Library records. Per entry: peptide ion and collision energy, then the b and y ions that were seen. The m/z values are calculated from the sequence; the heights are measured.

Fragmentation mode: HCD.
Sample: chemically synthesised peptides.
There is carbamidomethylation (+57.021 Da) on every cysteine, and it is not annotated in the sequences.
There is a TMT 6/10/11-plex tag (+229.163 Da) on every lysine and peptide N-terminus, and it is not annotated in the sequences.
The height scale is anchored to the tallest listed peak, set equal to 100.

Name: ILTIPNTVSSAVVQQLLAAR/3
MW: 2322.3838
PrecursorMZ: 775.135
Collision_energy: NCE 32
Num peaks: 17
175.119 16 y1
246.156 12 y2
317.193 26 y3
430.277 17 y4
543.361 12 y5
557.386 10 b3
670.470 100 b4
799.478 34 y7
881.566 12 b6
898.547 47 y8
982.613 19 b7
997.615 38 y9
1068.652 14 y10
1081.682 7 b8
1155.684 17 y11
1242.716 54 y12
1425.851 5 b12

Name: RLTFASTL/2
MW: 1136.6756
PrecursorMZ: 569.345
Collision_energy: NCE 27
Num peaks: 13
132.102 9 y1
233.150 33 y2
320.182 6 y3
374.239 6 b4^2+
386.271 6 b1
409.758 16 b5^2+
453.274 38 b6^2+
503.798 100 b7^2+
600.403 3 b3
747.471 5 b4
818.509 18 b5
905.541 14 b6
1006.588 10 b7

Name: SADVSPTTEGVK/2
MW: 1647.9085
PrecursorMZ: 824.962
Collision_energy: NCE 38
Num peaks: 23
317.202 18 b1
376.276 43 y1
388.239 12 b2
475.344 8 y2
480.782 1 y7^2+
503.266 100 b3
532.366 30 y3
602.335 25 b4
661.408 11 y4
689.367 29 b5
762.456 7 y5
786.419 1 b6
863.504 3 y6
887.467 3 b7
960.556 21 y7
988.515 2 b8
1047.588 10 y8
1117.557 3 b9
1146.657 6 y9
1174.579 4 b10
1261.684 2 y10
1273.647 2 b11
1332.721 2 y11